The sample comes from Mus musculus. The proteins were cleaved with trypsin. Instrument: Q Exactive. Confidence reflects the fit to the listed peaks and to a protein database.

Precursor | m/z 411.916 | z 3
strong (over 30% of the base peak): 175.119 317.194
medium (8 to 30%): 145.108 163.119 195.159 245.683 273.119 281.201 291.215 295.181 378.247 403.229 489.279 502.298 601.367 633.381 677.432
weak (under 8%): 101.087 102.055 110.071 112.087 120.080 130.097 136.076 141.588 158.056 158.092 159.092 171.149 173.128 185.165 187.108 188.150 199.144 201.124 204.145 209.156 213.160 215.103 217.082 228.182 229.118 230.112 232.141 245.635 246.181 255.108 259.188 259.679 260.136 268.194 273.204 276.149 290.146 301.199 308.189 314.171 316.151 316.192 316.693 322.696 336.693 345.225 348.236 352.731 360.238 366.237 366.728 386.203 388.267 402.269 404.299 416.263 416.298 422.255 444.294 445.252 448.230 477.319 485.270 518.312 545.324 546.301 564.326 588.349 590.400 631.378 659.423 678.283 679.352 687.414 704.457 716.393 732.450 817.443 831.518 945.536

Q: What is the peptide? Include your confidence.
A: [iTRAQ4plex]-K[iTRAQ4plex]TDVVIDR
Probability correct: 0.99
Competing matches: none found

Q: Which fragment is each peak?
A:
* 175.119 = y1
* 290.146 = y2
* 403.229 = y3
* 502.298 = y4
* 601.367 = y5
* 716.393 = y6
* 817.443 = y7
* 209.156 = b1(2+)
* 259.679 = b2(2+)
* 633.381 = b3
* 317.194 = b3(2+)
* 732.450 = b4
* 366.728 = b4(2+)
* 831.518 = b5
* 416.263 = b5(2+)
* 158.092 = y1-17
* 273.119 = y2-17
* 386.203 = y3-17
* 485.270 = y4-17
* 308.189 = b3-18(2+)
* 704.457 = a4
* 171.149 = internal-VV-28
* 185.165 = internal-VI-28
* 187.108 = internal-DV-28
* 199.144 = internal-VV
* 201.124 = internal-ID-28
* 213.160 = internal-VI
* 215.103 = internal-DV
* 217.082 = internal-TD
* 229.118 = internal-ID
* 314.171 = internal-DVV
* 316.151 = internal-TDV
* 112.087 = R-17 immonium
* 145.108 = whole tag

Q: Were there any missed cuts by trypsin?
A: The sequence shows 1: after K1.

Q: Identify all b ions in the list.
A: b1, b2, b3, b4 and b5.